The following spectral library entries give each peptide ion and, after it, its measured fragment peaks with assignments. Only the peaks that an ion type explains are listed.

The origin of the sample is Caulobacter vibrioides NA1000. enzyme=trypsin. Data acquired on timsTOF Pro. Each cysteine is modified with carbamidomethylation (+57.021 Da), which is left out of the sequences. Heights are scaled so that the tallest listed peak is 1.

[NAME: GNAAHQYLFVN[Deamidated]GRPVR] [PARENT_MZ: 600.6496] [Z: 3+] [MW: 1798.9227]
* 243.106[0.011] b3
* 337.163[0.016] int(AHQ)
* 350.199[0.022] y6^2
* 354.212[0.011] y3-17
* 423.206[0.023] a5
* 451.204[0.039] b5
* 473.266[0.015] y8^2
* 581.641[0.024] y15^3
* 584.360[0.190] y5
* 682.364[0.028] y6-17
* 699.398[0.015] y6
* 742.324[0.019] b7
* 813.423[0.015] b15^2
* 1058.609[0.056] y9
* 1216.565[0.035] b11
* 1221.674[0.093] y10
* 1349.728[0.119] y11
* 1486.792[0.182] y12
* 1557.828[0.066] y13
* 1628.867[0.047] y14
* 1799.930[1.000] prec
How sure: secure

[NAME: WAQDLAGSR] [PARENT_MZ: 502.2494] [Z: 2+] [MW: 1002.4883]
* 258.123[0.176] b2
* 319.174[0.080] y3
* 364.688[0.112] y7-18^2
* 390.208[0.609] y4
* 618.322[0.552] y6
* 729.353[0.172] y7-17
* 746.378[0.871] y7
* 799.403[0.110] y8-18
* 800.386[0.052] y8-17
* 817.416[1.000] y8
How sure: secure